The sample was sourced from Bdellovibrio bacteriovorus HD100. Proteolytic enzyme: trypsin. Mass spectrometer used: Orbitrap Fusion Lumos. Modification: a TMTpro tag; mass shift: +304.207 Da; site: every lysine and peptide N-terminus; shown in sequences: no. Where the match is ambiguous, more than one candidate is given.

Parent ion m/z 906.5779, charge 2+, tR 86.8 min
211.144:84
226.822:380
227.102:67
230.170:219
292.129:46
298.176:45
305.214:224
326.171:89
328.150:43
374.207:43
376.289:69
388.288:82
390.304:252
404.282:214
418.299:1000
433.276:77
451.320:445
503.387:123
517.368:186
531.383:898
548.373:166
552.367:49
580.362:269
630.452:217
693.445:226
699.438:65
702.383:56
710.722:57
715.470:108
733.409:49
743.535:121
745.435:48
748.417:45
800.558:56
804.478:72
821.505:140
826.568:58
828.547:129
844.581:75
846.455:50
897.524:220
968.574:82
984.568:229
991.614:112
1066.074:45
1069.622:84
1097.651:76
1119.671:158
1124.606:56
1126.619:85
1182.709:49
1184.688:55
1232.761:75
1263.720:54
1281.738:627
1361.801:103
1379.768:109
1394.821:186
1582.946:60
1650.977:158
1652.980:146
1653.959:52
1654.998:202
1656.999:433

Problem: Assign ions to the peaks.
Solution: 305.214: tag ion | 376.289: a1 | 404.282: b1 | 451.320: y1 | 517.368: b2 | 552.367: y2 | 630.452: b3 | 699.438: y3 | 743.535: b4 | 826.568: b5-18 | 844.581: b5 | 968.574: y6 | 1069.622: y7 | 1182.709: y8

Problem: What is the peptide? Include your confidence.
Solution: VLILTAPTFTK (99%)

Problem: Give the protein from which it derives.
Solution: Lipid-A-disaccharide synthase (lpxB, Q6MMX5), residues 228 to 238.

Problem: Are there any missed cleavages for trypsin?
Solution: None.

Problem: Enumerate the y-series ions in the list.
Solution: y1, y2, y3, y6, y7 and y8.